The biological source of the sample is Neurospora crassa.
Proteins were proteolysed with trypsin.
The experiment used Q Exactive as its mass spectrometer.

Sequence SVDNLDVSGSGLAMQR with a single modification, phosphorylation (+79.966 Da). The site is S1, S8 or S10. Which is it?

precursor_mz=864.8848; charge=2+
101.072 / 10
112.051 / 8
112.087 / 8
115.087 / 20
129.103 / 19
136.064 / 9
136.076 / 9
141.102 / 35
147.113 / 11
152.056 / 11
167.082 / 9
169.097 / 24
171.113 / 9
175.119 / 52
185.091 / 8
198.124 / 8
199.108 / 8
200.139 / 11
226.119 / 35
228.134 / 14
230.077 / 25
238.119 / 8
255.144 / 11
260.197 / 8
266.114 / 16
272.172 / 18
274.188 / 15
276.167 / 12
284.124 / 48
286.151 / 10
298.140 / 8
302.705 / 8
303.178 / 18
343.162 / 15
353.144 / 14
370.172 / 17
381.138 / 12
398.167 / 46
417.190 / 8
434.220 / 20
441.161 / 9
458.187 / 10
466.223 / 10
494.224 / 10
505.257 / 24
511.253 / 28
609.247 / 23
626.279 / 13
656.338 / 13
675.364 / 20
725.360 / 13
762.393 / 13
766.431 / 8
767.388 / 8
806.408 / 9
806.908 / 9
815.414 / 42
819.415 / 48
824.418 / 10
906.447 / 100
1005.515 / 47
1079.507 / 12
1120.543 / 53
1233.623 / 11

What is seen for y9 at 906.447, y10 at 1005.515 and y11 at 1120.543 fits S1 and does not fit S8. Localization to S1 is in line with y8 at 819.415, y9 at 906.447 and y11 at 1120.543; localization to S10 is not. The modification sits at S1, so the peptide is S[+79.9663]VDNLDVSGSGLAMQR.

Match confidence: confident
Matched peaks:
Imm-Q: 101.072
Imm-R-NH3: 112.087
b2-H3PO4: 169.097
internal GL: 171.113
y1: 175.119
internal NL-CO: 200.139
internal NL: 228.134
internal DN: 230.077
b3-H3PO4: 284.124
y2-NH3: 286.151
y2: 303.178
internal DNL: 343.162
b4-H3PO4: 398.167
y3-NH3: 417.190
y3: 434.220
internal DNLD: 458.187
y4: 505.257
b5-H3PO4: 511.253
b6-H3PO4: 626.279
y6: 675.364
y7: 762.393
y8: 819.415
y9: 906.447
y10: 1005.515
y11: 1120.543
y12: 1233.623